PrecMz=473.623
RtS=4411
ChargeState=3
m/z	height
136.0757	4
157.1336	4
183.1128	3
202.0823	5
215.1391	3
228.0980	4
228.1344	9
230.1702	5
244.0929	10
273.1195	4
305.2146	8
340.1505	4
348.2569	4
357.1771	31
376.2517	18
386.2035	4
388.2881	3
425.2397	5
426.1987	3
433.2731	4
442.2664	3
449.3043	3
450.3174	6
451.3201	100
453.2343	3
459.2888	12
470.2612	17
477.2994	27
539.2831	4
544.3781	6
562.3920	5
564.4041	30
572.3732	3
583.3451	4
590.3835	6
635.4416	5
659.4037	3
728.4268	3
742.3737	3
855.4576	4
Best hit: INEILSNALK[+304.2071] (0.99)
Modifications: a TMTpro tag on K10
Elemental formula: C57[13C]7H112N14[15N]2O19
Calculated monoisotopic mass: 1417.8465 Da
Matched intensity: 63%
Cleavages seen: 7 of 9
Order not shown by the fragments: I1-N2, S6-N7
Ion assignments: 451.3201 = y_1, 357.1771 = b_3, 564.4041 = y_2, 470.2612 = b_4, 244.0929 = internal-NE, 228.1344 = b_2, 305.2146 = intact tag, 635.4416 = y_3, 202.0823 = internal-SN, 855.4576 = b_8, 386.2035 = internal-LSNA, 583.3451 = b_5, 273.1195 = internal-SNA, 340.1505 = b_3-NH3, 442.2664 = a_4, 453.2343 = b_4-NH3

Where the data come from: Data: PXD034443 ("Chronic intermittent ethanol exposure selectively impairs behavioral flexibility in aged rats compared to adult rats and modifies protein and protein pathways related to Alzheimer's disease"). Sample from Rattus norvegicus. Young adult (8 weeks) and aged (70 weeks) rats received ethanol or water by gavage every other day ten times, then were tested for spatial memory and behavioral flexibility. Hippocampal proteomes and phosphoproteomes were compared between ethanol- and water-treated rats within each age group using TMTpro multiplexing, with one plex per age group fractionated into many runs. The sample: material: hippocampus; time: young adult (8 weeks old at start); tmt mix: ethanol gavage and water gavage rats; fraction: 5. Digested with trypsin. The experiment used Q Exactive HF as its mass spectrometer.